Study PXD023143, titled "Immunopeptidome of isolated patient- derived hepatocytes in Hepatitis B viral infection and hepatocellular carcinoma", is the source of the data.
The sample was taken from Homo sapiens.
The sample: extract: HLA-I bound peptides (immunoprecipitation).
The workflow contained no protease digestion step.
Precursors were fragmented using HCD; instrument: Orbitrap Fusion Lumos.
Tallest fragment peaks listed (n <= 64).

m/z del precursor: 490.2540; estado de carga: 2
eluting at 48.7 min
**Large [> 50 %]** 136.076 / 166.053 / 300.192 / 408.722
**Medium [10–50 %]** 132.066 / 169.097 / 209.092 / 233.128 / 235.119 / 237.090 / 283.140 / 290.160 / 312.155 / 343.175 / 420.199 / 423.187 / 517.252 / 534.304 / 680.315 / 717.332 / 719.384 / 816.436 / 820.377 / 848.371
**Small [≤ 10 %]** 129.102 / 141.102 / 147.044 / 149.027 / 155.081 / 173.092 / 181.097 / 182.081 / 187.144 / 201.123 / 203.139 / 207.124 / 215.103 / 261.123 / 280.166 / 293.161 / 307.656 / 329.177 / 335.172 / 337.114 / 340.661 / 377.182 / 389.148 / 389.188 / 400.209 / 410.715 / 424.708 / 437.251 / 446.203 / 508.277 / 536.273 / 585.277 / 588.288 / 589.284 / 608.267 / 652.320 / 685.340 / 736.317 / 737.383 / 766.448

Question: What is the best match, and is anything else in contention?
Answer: YPGQPHPAL (prob. 99%)

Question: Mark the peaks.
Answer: {"Y immonium": 136.076, "int PA-CO": 141.102, "int PG": 155.081, "int PA": 169.097, "y2": 203.139, "int PH-CO": 207.124, "a2": 233.128, "int PH": 235.119, "b2": 261.123, "int PGQ": 283.140, "y3": 300.192, "b6++": 340.661, "b7++": 389.188, "y8-NH3++": 400.209, "y8++": 408.722, "int GQPH": 420.199, "b8++": 424.708, "y4": 437.251, "b4": 446.203, "int PGQPH": 517.252, "y5": 534.304, "a6": 652.320, "b6": 680.315, "y7": 719.384, "y8": 816.436}

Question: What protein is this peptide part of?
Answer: Transcription factor HES-1 (HES1, Q14469), residues 155 to 163.

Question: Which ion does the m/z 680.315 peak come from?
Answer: Identity of m/z 680.315: b6 - the first 6 residues (YPGQPH), charge 1+.

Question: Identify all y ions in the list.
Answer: y2, y3, y4, y5, y7 and y8.

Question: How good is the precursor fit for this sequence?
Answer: The calculated m/z comes out at 490.2534, for an error of +1.2 ppm.